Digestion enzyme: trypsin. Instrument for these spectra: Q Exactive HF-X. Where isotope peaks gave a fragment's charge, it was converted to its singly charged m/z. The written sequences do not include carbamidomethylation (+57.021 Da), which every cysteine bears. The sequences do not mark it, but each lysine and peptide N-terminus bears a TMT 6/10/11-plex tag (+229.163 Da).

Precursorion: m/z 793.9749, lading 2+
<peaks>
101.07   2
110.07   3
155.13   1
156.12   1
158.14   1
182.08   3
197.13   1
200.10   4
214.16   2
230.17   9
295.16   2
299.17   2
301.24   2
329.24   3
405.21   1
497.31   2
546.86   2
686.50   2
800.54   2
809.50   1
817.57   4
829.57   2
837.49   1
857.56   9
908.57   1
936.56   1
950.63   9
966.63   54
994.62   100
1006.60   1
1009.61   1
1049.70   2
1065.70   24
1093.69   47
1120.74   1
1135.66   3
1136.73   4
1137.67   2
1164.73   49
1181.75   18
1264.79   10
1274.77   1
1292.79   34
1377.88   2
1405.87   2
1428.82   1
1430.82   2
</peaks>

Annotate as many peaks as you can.
182.08 [y1], 295.16 [y2], 329.24 [b1], 686.50 [b2], 800.54 [b4], 857.56 [b5], 994.62 [b6], 1093.69 [b7], 1164.73 [b8], 1292.79 [b9], 1405.87 [b10], 405.21 [y3-H2O], 1274.77 [b9-H2O], 301.24 [a1], 829.57 [a5], 966.63 [a6], 1065.70 [a7], 1136.73 [a8], 1264.79 [a9], 1377.88 [a10], 200.10 [int AQ], 299.17 [int VAQ], 101.07 [imm. Q], 110.07 [imm. H], 230.17 [intact tag]

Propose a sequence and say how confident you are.
VKGGGHVAQIY (almost certain)

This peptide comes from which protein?
Small ribosomal subunit protein uS9 (RPS16, P62249), residues 72 to 82.